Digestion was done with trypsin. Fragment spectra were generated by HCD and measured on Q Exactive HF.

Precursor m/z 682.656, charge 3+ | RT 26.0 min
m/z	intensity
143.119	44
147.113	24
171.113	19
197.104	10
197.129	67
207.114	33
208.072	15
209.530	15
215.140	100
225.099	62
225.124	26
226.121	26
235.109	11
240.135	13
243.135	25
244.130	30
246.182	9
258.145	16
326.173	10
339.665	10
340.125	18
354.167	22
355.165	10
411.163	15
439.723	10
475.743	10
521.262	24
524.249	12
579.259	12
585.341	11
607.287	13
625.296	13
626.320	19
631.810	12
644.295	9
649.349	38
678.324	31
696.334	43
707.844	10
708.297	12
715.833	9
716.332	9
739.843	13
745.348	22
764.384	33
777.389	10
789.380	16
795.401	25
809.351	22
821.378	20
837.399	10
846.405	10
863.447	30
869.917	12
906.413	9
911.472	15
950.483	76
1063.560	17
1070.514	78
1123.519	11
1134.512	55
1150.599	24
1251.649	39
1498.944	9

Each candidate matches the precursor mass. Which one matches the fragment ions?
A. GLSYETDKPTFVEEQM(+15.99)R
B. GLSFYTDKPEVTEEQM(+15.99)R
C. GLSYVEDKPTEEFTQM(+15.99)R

(B)
The b and y ions that match come to 4 for A, 9 for B and 2 for C.

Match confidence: very strong
Explained peaks:
143.119  a2
171.113  b2
240.135  b3-H2O
258.145  b3
579.259  y4
631.810  y10^2
707.844  y12-CH4SO^2
708.297  y5
739.843  y12^2
745.348  y6-CH4SO
789.380  y13-CH4SO^2
809.351  y6
821.378  y13^2
1070.514  y9-CH4SO
1134.512  y9